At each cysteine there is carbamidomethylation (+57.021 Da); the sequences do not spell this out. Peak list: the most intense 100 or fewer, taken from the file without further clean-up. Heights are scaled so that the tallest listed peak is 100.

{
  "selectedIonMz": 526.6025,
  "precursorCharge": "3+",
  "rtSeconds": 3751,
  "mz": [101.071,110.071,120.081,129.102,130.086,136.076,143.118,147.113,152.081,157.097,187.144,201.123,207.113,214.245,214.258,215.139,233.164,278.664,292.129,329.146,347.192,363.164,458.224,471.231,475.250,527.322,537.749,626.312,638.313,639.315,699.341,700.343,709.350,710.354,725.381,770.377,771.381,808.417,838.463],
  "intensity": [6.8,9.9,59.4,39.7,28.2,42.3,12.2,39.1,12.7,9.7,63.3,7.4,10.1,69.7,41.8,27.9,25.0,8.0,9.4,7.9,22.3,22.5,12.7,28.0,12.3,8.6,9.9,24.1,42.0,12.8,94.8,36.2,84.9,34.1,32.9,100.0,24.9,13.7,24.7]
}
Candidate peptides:
* ARNELDAVAYQAEK (confident, 99%)
Formula: C67H108N20O24; Theoretical neutral mass: 1576.7845 Da; Bond coverage: 8 of 13; Protein: Chaperone protein DnaK (dnaK, B9L8Z0); Residues: 530-543; Observed mass: 1576.786 Da
Labelled peaks: [(147.113, "y1"), (347.192, "y3"), (475.250, "y4"), (638.313, "y5"), (709.350, "y6"), (808.417, "y7"), (471.231, "b4"), (699.341, "b6"), (770.377, "b7"), (129.102, "y1-18"), (130.086, "y1-17"), (458.224, "y4-17"), (292.129, "YQ internal"), (329.146, "QAE internal"), (363.164, "AYQ internal"), (101.071, "Q immonium"), (136.076, "Y immonium"), (639.315, "y5 13C"), (700.343, "b6 13C"), (710.354, "y6 13C"), (771.381, "b7 13C")]

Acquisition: Taxon: Nautilia sp. PV-1. The sample: strain: PV-1; material: cells; genome: NZ_CP026530. Digest: trypsin. Instrument for these spectra: Q Exactive HF.